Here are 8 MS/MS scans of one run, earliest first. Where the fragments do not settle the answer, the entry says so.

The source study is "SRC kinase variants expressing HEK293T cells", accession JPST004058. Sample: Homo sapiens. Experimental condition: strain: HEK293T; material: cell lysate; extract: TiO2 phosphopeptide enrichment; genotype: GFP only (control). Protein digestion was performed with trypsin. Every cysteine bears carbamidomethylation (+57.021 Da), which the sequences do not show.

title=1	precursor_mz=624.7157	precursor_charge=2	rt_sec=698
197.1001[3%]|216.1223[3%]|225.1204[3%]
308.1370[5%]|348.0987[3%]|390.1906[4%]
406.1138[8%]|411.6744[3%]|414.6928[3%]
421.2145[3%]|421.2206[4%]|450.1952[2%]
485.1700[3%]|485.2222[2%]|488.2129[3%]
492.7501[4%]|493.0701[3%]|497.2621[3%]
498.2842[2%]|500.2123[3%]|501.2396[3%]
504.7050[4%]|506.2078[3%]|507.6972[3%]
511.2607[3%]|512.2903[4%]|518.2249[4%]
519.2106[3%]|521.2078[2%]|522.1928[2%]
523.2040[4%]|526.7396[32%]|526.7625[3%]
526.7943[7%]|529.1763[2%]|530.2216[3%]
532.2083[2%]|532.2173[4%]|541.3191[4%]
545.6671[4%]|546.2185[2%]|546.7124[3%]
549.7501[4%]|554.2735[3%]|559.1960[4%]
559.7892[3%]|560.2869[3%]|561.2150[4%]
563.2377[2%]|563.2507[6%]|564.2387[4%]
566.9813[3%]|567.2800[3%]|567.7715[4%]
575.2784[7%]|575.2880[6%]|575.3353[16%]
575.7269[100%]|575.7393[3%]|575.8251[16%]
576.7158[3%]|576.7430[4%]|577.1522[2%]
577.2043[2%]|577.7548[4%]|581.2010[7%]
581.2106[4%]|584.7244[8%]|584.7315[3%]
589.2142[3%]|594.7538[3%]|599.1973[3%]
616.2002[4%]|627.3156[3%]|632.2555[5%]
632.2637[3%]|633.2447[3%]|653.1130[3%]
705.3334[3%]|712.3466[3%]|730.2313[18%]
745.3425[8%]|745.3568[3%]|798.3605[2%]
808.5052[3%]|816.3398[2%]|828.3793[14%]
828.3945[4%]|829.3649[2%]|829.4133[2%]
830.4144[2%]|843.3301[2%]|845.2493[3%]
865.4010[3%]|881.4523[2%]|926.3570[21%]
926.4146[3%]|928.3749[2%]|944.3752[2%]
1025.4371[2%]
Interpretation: SHT(ph)LS(ph)GGCGGR
Certainty: highly likely
Other candidates: S(ph)HTLS(ph)GGCGGR, less likely
These differ only in where the modification sits.
Modified residues: phosphorylation on T3 and phosphorylation on S5
Formula: C41H71N17O22P2S
Precursor mass error: +1.0 ppm
Annotated peaks under the best match:
m/z 197.1001: a2
m/z 308.1370: b3-H3PO4
m/z 406.1138: b3
m/z 421.2206: b4-H3PO4
m/z 506.2078: y5
m/z 532.2083: y10-H3PO4 2+
m/z 546.2185: y6-NH3
m/z 563.2377: y6
m/z 575.7269: parent-H3PO4 2+
m/z 581.2010: y10 2+
m/z 616.2002: parent-NH3 2+
m/z 632.2555: y7-H3PO4
m/z 730.2313: y7
m/z 745.3425: y8-H3PO4
m/z 843.3301: y8
m/z 926.3570: y9-H3PO4

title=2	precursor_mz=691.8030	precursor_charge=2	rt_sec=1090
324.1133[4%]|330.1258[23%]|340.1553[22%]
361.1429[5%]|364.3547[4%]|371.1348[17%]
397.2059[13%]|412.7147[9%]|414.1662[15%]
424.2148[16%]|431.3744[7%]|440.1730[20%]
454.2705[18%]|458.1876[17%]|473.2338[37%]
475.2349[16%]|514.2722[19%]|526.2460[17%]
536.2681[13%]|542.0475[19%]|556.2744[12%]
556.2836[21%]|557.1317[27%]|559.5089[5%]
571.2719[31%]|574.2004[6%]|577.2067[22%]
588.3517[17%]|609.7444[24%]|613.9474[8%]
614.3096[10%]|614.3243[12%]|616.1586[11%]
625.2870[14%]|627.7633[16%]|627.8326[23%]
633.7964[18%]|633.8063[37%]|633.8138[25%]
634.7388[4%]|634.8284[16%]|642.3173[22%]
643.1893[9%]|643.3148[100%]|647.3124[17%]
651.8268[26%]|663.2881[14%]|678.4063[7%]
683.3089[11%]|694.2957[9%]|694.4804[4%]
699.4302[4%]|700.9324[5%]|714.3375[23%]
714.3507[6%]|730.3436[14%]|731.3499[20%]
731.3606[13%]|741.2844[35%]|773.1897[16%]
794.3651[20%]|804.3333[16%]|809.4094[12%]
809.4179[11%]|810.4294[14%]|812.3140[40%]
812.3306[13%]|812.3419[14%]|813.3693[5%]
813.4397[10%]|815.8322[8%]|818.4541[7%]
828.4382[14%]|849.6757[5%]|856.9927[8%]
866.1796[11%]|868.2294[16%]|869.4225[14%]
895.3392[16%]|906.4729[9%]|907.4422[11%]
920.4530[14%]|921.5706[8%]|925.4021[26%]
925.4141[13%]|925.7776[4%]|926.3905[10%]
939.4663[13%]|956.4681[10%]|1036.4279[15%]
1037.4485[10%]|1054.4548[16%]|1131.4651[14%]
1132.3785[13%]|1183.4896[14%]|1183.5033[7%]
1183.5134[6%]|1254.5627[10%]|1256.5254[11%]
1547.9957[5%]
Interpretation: GAAEELAST(ph)PNDK
Certainty: highly likely
Modified residues: phosphorylation on T9
Formula: C53H88N15O26P
Precursor mass error: +11.0 ppm
Annotated peaks:
m/z 440.1730: b5-H2O
m/z 458.1876: b5
m/z 473.2338: y4
m/z 556.2744: y5-H3PO4
m/z 571.2719: b6
m/z 614.3096: a7
m/z 627.7633: y11 2+
m/z 642.3173: b7
m/z 643.3148: y6-H3PO4
m/z 663.2881: y12 2+
m/z 714.3375: y7-H3PO4
m/z 741.2844: y6
m/z 812.3140: y7
m/z 925.4021: y8
m/z 956.4681: y9-H3PO4
m/z 1036.4279: y9-H2O
m/z 1054.4548: y9
m/z 1183.4896: y10

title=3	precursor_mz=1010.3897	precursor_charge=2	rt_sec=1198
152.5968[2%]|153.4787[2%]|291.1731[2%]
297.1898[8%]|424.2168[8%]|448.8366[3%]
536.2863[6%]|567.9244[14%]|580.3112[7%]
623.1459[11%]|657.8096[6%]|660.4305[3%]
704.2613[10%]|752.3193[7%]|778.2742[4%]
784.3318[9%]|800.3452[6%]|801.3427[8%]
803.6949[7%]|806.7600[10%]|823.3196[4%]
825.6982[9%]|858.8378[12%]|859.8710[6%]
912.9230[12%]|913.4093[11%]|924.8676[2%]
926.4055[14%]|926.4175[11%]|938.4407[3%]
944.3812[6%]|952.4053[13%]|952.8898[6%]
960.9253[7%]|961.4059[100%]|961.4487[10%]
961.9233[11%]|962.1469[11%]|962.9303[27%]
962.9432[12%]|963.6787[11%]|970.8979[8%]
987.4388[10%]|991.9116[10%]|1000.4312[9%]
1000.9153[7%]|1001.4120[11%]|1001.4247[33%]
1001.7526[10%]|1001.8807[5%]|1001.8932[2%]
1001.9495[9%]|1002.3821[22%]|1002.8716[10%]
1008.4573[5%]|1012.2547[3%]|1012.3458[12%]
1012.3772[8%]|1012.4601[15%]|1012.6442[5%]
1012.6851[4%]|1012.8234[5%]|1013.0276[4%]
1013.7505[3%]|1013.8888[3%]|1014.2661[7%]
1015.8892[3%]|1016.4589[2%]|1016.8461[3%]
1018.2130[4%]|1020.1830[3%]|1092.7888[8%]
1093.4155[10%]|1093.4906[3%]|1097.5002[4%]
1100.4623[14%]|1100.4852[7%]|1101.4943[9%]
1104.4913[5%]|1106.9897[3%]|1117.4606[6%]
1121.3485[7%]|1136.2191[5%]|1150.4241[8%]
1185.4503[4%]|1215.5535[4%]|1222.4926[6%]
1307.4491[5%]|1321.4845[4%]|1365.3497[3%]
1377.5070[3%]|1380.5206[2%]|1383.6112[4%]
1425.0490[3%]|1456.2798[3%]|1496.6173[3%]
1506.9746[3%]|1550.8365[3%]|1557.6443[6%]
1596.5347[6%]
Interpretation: RS(ph)SNDS(ph)LNSVSSSDGYGK
Certainty: less likely
Other candidates: RSS(ph)NDS(ph)LNSVSSSDGYGK, less likely; RS(ph)S(ph)NDSLNSVSSSDGYGK, less likely; RSSNDS(ph)LNS(ph)VSSSDGYGK, less likely
These differ only in where the modification sits.
Annotated peaks under the best match:
m/z 424.2168: y4
m/z 800.3452: y8
m/z 961.4059: parent-H3PO4 2+
m/z 1001.8807: parent-NH3 2+
m/z 1100.4852: y11
m/z 1121.3485: b9
m/z 1307.4491: b11
m/z 1596.5347: b14

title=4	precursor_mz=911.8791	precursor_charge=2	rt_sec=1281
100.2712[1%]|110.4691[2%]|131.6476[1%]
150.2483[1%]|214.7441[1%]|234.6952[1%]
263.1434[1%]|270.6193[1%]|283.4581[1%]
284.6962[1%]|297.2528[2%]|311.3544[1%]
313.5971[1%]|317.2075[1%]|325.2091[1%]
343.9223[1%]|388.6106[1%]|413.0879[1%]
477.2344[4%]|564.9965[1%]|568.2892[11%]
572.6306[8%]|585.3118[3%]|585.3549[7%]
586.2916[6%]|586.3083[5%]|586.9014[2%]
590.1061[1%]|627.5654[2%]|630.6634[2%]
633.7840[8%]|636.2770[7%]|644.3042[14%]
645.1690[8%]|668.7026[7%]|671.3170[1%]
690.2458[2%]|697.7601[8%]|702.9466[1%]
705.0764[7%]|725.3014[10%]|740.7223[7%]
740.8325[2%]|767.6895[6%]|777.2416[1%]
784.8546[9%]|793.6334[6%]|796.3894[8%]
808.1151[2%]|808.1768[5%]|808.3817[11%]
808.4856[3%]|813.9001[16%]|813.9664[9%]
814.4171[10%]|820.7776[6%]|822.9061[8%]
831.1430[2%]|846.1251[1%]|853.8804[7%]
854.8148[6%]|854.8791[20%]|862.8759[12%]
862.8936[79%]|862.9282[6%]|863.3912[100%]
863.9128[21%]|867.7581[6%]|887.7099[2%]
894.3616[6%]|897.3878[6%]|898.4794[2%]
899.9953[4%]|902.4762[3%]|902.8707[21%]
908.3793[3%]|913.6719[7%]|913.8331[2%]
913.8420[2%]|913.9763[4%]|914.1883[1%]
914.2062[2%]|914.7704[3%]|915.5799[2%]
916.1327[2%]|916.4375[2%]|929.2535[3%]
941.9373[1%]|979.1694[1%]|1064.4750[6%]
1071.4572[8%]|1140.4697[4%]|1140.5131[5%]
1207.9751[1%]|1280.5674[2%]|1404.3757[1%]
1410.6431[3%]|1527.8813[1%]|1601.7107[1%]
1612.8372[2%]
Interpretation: FLES(ph)PSRSSS(ph)PANQR
Certainty: more likely than not
Other candidates: FLESPS(ph)RSSS(ph)PANQR, less likely
These differ only in where the modification sits.
Annotated peaks under the best match:
m/z 568.2892: y5-NH3
m/z 585.3118: y5
m/z 633.7840: y11 2+
m/z 862.8936: parent-H3PO4 2+
m/z 863.3912: parent-H3PO4 2+ isotope
m/z 897.3878: b7
m/z 902.8707: parent-H2O 2+
m/z 908.3793: y8-H2O
m/z 1064.4750: y9-H2O
m/z 1071.4572: b9
m/z 1140.4697: b10-H3PO4

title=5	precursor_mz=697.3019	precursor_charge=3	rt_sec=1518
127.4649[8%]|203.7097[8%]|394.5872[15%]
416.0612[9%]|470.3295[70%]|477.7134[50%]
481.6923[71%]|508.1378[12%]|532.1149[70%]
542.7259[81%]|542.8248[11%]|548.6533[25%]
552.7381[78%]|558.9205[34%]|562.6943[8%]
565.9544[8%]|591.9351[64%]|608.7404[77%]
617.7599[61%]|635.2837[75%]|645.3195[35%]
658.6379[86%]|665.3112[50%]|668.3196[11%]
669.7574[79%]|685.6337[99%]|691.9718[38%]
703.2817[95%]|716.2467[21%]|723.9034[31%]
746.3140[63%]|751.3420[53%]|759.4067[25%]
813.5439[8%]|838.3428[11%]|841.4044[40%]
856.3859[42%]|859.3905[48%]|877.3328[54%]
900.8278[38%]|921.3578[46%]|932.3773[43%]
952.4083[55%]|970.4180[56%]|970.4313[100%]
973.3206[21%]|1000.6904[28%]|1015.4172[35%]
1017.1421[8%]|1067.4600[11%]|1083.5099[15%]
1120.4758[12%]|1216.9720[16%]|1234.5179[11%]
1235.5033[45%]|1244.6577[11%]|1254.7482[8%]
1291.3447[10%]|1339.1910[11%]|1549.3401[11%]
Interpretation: S(ph)TPSHGSVSSLNSTGSLS(ph)PK
Certainty: less likely
Other candidates: ST(ph)PSHGSVSSLNSTGSLS(ph)PK, less likely; STPS(ph)HGSVSSLNSTGSLS(ph)PK, less likely; STPSHGS(ph)VSSLNSTGSLS(ph)PK, less likely
These differ only in where the modification sits.
Annotated peaks under the best match:
m/z 617.7599: b12 2+
m/z 703.2817: b14-NH3 2+
m/z 716.2467: b7-H2O
m/z 751.3420: y7-H2O
m/z 856.3859: y8
m/z 952.4083: y9-H2O
m/z 970.4180: y9
m/z 1083.5099: y10
m/z 1120.4758: b11
m/z 1234.5179: b12

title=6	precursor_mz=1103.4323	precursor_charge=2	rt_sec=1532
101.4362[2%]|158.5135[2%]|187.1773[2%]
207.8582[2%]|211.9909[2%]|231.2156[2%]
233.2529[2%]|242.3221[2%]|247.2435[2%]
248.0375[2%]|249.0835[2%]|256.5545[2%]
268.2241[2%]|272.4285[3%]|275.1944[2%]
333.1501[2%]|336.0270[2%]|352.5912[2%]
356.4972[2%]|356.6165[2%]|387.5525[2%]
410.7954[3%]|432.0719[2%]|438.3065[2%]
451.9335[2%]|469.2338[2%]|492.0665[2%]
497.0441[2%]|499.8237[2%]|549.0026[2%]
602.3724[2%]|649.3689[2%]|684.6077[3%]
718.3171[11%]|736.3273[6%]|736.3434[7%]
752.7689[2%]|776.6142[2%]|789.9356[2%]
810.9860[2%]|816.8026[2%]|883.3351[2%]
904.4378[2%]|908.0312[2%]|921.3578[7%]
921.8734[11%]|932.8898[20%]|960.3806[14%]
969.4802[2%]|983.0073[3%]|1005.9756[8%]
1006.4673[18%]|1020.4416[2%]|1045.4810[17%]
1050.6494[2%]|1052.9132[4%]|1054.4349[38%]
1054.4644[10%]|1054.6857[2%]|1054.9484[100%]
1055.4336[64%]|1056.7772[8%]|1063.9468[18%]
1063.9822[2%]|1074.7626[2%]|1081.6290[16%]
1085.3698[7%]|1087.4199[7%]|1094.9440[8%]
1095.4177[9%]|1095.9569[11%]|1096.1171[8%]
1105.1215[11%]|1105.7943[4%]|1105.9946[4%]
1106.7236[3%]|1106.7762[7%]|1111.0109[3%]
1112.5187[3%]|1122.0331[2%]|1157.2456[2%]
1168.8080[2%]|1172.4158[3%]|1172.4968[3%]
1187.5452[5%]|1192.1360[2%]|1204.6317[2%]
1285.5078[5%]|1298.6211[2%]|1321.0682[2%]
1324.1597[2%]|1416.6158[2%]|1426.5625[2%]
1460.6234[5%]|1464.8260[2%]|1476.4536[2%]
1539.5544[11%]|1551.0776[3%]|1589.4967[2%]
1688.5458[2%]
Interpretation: HNSNITSS(ph)PLS(ph)GDENNMTK
Certainty: less likely
Other candidates: HNSNITS(ph)SPLS(ph)GDENNMTK, less likely
These differ only in where the modification sits.
Annotated peaks under the best match:
m/z 718.3171: y6-H2O
m/z 736.3273: y6
m/z 736.3434: b7-H2O
m/z 921.3578: b8
m/z 1054.4349: parent-H3PO4 2+
m/z 1187.5452: y11-H3PO4
m/z 1285.5078: y11
m/z 1539.5544: y13

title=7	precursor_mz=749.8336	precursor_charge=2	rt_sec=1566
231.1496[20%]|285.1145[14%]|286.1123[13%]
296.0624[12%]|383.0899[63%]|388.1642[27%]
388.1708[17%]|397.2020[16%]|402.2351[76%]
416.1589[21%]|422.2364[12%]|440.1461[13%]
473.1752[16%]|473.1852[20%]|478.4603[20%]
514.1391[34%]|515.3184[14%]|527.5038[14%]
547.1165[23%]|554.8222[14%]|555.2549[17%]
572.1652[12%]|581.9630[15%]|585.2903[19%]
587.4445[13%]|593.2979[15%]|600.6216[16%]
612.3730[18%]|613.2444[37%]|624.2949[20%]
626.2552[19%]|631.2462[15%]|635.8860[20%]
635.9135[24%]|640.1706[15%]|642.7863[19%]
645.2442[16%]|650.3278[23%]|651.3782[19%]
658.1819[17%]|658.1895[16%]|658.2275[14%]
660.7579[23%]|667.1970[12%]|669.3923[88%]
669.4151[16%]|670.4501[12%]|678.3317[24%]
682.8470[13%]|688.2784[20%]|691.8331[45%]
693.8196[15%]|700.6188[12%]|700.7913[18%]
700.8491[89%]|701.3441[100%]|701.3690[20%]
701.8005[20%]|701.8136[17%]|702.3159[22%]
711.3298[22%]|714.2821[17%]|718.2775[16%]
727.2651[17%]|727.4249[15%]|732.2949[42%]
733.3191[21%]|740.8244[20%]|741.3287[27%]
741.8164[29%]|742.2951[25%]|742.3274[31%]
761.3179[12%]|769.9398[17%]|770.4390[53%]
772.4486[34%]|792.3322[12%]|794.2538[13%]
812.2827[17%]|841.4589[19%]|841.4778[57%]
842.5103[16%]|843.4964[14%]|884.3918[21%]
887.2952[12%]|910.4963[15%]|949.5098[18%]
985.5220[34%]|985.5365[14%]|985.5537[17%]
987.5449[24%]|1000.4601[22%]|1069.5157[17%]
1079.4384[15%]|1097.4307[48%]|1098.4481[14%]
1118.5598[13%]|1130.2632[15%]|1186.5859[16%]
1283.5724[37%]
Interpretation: TNS(ph)MGSATGPLPGTK
Certainty: highly likely
Modified residues: phosphorylation on S3
Formula: C58H100N17O25PS
Precursor mass error: -0.5 ppm
Annotated peaks:
m/z 402.2351: y4
m/z 416.1589: b4-H3PO4
m/z 473.1852: b5-H3PO4
m/z 514.1391: b4
m/z 515.3184: y5
m/z 593.2979: y13-H3PO4 2+
m/z 612.3730: y6
m/z 631.2462: b7-H3PO4
m/z 650.3278: y14-H3PO4 2+
m/z 651.3782: y7-H2O
m/z 658.1895: b6
m/z 669.3923: y7
m/z 700.8491: parent-H3PO4 2+
m/z 732.2949: b8-H3PO4
m/z 740.8244: parent-H2O 2+
m/z 741.3287: parent-NH3 2+
m/z 770.4390: y8
m/z 841.4778: y9
m/z 887.2952: b9
m/z 910.4963: y10-H2O
m/z 985.5365: y11
m/z 1097.4307: b11
m/z 1283.5724: y13

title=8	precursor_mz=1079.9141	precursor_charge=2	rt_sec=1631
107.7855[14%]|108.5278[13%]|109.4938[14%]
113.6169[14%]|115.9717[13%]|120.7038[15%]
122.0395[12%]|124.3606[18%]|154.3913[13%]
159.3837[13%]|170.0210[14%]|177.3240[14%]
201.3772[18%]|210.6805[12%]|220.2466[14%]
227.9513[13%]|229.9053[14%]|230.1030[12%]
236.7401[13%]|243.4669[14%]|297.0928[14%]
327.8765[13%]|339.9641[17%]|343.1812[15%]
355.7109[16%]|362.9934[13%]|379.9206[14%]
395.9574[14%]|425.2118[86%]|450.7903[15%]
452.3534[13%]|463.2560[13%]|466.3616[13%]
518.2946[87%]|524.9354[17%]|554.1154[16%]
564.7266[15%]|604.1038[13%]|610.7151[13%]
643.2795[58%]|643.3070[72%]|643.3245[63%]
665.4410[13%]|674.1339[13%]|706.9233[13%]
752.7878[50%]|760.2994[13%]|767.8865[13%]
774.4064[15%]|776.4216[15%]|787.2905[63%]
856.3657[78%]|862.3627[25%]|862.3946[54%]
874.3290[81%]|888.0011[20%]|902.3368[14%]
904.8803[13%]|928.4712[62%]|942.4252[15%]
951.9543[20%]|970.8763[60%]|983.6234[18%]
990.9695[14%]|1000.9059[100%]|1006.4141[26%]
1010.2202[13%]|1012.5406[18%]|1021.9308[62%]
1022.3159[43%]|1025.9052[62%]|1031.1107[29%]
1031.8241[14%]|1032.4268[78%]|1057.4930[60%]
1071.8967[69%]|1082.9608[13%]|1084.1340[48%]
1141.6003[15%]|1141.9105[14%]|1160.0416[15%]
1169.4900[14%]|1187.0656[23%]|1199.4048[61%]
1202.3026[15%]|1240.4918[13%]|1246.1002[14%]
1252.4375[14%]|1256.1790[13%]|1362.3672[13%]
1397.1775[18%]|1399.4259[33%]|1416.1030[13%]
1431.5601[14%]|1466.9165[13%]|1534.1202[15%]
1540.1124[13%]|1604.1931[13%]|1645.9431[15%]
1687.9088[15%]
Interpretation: SMNPNVSMVS(ph)SASSSPSSS(ph)R
Certainty: less likely
Other candidates: SMNPNVSMVS(ph)SASSSPS(ph)SSR, less likely; SMNPNVSMVS(ph)SASSS(ph)PSSSR, less likely; SMNPNVSMVS(ph)SASSSPSS(ph)SR, less likely
These differ only in where the modification sits.
Annotated peaks under the best match:
m/z 643.2795: b6
m/z 787.2905: y7
m/z 874.3290: y8
m/z 942.4252: b9-H2O
m/z 970.8763: y18 2+
m/z 1199.4048: y11